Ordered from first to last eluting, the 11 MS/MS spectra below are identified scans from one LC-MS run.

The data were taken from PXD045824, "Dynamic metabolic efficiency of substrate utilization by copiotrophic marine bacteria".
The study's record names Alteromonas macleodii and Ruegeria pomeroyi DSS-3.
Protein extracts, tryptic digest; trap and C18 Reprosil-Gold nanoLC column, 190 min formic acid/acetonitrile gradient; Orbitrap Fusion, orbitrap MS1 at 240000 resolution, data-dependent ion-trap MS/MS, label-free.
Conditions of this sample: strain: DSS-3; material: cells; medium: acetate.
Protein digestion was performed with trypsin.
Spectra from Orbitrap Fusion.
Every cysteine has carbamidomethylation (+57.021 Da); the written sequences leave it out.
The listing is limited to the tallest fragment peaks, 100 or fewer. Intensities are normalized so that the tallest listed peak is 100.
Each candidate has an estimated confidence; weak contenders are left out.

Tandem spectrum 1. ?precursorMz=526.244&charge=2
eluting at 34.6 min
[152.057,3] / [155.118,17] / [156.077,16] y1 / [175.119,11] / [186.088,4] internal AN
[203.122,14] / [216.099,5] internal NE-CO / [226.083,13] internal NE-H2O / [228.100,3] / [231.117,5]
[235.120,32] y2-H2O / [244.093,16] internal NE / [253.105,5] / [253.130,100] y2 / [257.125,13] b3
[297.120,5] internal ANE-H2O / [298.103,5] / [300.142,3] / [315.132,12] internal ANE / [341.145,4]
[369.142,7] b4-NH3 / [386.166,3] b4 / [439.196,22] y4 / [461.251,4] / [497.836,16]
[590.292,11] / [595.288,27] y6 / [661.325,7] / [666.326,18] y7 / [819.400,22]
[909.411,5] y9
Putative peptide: AANEAGVGEPH [very high]

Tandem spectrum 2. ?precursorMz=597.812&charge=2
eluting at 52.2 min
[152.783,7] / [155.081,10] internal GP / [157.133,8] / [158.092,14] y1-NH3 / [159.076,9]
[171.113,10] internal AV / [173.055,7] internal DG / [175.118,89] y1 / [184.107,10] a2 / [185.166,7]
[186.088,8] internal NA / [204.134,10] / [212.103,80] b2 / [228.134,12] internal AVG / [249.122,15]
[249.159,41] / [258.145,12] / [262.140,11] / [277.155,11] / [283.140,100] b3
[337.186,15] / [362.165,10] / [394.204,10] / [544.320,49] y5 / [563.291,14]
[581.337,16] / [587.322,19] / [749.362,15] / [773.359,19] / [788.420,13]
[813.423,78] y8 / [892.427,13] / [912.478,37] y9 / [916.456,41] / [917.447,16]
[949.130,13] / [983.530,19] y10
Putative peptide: PNAVGPDGALQR [high]

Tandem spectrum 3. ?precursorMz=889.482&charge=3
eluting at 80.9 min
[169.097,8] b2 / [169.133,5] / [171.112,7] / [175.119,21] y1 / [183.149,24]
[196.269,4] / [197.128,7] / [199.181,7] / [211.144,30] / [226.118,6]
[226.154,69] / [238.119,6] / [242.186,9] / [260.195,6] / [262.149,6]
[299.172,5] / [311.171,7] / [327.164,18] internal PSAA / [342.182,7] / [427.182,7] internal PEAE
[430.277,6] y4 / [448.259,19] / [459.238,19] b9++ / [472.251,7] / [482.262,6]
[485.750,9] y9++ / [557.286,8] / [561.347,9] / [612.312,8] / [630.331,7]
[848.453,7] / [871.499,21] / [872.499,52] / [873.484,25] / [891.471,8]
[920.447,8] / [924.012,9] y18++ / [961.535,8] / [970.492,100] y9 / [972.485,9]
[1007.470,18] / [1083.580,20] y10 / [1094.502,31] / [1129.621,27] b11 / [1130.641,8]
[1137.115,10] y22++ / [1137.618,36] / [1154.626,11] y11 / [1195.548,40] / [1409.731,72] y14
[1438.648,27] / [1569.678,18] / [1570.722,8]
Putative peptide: PAPKPEAEPVLKPSAALPGQEELAAR [high]

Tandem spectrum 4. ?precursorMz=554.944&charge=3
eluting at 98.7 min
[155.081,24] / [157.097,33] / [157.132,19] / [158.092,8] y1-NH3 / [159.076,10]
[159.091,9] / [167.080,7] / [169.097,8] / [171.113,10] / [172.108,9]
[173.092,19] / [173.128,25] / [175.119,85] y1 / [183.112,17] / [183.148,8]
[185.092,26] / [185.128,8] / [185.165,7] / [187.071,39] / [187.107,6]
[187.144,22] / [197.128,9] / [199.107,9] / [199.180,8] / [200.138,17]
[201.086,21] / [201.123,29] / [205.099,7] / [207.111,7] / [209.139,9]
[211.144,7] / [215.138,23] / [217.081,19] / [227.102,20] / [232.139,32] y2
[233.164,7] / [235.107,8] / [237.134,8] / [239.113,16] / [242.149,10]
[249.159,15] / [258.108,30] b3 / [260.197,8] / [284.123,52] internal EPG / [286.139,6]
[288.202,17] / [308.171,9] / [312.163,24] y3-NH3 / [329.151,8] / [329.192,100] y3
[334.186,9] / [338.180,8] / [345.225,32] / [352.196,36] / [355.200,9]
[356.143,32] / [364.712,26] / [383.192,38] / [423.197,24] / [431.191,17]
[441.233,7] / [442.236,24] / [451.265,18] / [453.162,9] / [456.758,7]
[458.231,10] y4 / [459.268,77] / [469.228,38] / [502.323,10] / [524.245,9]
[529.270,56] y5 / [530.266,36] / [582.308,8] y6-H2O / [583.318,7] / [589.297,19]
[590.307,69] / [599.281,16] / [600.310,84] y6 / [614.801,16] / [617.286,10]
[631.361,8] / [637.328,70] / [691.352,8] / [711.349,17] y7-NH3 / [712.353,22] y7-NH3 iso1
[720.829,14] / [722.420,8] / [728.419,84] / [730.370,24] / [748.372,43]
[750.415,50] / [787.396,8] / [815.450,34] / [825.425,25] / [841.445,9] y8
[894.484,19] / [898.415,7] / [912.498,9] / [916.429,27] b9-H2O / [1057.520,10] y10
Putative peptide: GAEAYLSELQAAEPGR via the M+1 peak [very high]

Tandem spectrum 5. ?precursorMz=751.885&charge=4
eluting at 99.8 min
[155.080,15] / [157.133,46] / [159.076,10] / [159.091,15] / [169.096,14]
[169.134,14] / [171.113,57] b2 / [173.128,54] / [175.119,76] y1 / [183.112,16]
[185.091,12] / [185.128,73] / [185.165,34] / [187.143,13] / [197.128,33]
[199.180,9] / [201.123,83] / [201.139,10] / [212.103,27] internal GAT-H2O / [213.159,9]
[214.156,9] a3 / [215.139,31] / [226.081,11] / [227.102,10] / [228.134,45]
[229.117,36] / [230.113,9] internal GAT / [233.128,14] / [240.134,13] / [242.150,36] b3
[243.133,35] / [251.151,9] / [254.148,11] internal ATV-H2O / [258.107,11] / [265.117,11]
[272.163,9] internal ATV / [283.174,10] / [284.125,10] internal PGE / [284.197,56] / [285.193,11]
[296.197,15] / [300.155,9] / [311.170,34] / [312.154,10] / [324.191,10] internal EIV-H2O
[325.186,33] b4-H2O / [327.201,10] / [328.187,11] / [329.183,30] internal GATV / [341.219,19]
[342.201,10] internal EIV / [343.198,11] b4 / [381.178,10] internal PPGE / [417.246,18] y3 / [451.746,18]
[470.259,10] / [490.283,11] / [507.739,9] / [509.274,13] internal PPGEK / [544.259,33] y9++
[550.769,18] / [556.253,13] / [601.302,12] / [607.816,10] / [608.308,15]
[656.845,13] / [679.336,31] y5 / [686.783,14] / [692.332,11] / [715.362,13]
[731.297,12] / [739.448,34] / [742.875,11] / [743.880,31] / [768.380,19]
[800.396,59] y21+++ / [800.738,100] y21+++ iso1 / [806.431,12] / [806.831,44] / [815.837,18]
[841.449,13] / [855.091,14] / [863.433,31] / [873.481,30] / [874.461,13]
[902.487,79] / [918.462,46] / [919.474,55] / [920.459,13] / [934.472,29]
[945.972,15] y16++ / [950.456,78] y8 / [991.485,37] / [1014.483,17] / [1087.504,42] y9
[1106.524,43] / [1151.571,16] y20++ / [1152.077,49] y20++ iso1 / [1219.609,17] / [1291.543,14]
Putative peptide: IGATVYPPGEKPHDIEIVHGVDFDLER via the M+1 peak [high]

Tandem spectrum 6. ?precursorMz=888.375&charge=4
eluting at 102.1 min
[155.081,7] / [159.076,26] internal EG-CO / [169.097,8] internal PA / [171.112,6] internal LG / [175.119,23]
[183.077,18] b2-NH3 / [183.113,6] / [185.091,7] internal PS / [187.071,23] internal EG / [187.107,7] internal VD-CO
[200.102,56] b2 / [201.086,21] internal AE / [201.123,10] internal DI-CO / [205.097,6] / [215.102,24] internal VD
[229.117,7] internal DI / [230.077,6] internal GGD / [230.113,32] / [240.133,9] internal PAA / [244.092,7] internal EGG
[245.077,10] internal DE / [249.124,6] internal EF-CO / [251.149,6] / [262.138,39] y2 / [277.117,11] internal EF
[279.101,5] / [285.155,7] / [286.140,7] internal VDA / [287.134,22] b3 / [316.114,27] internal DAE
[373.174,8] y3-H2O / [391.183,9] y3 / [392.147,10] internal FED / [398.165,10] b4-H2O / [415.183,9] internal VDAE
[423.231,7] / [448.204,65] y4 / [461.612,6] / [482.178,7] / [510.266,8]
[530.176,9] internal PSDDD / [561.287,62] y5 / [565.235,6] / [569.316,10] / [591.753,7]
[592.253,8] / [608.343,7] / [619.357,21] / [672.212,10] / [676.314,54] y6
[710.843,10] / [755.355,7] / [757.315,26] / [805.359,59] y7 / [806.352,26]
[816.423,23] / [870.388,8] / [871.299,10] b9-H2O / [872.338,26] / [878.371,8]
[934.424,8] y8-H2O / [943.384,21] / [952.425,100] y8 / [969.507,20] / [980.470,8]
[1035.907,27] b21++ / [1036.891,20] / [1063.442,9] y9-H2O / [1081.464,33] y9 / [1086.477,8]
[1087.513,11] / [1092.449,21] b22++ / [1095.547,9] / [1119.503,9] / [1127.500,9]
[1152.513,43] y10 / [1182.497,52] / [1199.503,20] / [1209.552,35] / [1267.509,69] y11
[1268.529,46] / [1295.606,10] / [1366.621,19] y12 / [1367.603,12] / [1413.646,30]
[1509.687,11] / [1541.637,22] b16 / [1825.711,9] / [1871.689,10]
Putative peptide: AQSEGGDDEPAAADARPSDDDIVDAEFEDLGEDK via the M+1 peak [high]

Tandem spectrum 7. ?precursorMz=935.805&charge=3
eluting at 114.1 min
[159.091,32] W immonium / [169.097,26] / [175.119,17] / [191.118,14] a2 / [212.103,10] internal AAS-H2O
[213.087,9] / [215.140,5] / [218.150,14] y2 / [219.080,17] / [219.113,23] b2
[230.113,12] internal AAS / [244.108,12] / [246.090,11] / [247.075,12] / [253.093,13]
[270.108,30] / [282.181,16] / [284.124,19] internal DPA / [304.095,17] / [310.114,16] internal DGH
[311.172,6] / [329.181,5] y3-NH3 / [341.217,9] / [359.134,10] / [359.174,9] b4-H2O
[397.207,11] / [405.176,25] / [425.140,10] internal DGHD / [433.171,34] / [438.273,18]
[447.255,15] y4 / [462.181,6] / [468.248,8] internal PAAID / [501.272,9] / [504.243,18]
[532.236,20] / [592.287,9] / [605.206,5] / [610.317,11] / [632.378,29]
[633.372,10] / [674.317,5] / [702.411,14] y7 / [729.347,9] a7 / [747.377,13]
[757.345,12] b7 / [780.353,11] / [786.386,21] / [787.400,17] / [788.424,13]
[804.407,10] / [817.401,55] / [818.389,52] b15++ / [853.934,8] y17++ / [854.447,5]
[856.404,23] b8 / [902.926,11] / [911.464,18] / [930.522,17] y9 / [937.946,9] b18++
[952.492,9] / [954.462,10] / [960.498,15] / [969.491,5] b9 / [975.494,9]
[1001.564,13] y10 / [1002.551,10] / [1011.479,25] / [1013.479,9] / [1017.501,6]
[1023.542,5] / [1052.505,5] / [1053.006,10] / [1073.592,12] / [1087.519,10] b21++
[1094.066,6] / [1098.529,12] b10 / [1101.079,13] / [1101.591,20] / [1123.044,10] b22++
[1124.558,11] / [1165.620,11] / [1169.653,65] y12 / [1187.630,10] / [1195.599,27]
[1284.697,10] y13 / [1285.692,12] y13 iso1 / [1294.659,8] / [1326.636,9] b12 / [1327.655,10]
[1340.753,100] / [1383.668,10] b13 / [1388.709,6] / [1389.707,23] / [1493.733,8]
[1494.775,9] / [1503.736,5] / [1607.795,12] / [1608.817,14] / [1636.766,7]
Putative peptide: FAASGWHVIEIDGHDPAAIDAALTQAK via the M+1 peak [very high]

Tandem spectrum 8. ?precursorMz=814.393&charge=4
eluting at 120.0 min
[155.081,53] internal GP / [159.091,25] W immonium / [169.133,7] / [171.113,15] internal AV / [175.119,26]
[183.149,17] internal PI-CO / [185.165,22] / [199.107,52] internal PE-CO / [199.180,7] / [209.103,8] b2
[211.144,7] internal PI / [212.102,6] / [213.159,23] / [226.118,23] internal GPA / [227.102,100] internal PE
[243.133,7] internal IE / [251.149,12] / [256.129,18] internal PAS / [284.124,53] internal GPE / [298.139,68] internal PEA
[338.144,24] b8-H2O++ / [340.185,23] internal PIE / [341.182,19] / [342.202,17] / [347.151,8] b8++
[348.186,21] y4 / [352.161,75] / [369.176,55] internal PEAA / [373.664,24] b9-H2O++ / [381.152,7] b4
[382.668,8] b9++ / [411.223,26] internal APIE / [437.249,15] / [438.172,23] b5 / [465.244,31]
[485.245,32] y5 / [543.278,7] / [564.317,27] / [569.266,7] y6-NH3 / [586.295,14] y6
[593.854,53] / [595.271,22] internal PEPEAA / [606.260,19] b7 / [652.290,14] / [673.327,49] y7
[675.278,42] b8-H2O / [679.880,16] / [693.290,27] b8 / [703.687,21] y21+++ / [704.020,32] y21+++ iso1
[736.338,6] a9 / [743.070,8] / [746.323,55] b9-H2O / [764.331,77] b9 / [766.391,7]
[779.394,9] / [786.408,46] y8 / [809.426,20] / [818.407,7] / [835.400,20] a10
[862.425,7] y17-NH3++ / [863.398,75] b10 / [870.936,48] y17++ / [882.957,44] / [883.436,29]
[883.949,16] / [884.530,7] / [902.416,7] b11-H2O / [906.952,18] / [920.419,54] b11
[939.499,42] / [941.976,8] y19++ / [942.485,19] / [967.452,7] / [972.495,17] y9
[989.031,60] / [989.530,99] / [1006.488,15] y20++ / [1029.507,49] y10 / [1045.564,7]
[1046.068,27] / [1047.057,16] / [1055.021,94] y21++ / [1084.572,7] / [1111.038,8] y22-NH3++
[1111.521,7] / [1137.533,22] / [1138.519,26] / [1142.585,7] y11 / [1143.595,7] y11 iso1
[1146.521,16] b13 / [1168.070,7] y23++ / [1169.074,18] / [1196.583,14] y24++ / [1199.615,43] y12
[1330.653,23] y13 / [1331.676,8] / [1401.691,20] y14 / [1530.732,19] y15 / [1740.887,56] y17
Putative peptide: AHGN[Deamidated]GPASAVGPEPEAAPIEAMGLGWLSTHGSGK [high]

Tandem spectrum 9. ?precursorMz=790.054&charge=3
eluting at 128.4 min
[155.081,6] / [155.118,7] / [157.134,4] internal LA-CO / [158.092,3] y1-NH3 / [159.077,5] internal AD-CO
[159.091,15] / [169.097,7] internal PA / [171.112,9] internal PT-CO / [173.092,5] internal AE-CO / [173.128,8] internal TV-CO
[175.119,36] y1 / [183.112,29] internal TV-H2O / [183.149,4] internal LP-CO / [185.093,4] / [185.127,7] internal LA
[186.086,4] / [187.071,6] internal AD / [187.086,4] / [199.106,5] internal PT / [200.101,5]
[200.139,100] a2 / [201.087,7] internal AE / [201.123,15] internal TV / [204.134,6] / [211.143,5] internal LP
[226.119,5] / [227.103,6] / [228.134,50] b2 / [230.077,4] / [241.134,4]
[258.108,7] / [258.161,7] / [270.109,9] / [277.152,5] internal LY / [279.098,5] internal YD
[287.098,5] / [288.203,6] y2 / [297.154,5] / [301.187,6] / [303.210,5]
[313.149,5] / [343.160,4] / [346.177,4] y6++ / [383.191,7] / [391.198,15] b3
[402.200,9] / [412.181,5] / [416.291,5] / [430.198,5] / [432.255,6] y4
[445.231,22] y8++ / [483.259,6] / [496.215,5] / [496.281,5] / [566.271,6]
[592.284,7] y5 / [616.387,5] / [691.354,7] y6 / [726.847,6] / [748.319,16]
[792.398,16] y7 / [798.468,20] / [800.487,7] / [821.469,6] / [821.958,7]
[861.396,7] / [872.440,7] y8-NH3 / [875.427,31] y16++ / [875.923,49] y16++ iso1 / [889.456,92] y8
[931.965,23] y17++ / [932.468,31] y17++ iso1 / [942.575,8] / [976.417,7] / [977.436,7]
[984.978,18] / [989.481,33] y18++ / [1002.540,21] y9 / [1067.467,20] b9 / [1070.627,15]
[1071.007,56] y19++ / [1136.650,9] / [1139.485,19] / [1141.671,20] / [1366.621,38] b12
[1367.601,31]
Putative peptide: NLYDLPAEELADIPTVCGSLR and a sodium ion in place of a proton (+21.982 Da), position not fixed by the fragments [high]

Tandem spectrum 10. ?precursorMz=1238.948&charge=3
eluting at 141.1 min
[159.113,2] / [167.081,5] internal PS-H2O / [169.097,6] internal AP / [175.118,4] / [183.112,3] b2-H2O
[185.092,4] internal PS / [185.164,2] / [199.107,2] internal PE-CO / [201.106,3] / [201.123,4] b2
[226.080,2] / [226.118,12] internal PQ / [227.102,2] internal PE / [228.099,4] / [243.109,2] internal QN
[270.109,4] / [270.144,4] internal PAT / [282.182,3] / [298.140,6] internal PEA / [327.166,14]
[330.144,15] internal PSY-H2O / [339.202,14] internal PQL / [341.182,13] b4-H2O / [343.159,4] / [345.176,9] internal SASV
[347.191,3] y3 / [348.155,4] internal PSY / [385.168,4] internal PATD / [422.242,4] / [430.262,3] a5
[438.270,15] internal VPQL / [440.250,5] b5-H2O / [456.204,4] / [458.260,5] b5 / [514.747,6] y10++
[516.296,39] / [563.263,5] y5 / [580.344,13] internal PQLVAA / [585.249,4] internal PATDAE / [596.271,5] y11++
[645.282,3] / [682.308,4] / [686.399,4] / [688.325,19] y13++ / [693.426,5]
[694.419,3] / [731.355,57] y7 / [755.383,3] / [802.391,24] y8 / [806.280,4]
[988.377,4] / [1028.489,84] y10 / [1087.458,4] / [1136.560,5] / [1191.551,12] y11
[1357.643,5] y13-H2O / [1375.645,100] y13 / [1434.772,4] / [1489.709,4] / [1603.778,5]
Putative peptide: ISASVPQLVAAIEELQNQGYDIPSYPEAPATDAEK [high]

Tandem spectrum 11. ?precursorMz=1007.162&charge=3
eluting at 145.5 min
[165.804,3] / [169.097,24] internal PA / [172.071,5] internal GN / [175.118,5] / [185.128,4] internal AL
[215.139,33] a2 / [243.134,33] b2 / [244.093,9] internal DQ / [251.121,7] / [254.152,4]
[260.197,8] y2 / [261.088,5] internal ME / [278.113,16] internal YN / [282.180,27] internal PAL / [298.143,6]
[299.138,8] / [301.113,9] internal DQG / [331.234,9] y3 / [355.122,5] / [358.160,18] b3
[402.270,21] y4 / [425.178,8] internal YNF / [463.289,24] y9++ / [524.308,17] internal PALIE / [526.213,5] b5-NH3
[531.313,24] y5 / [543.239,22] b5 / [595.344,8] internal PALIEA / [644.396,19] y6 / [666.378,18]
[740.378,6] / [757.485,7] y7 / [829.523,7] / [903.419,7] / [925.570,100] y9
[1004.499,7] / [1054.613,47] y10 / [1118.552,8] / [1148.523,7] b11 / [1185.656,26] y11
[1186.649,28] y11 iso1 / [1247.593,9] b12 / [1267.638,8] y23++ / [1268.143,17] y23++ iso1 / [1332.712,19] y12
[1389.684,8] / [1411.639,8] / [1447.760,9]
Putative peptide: LEDQGIEGLGNVYYNFMEPALIEAALK plus a sodium ion in place of a proton (+21.982 Da), site not determined [high]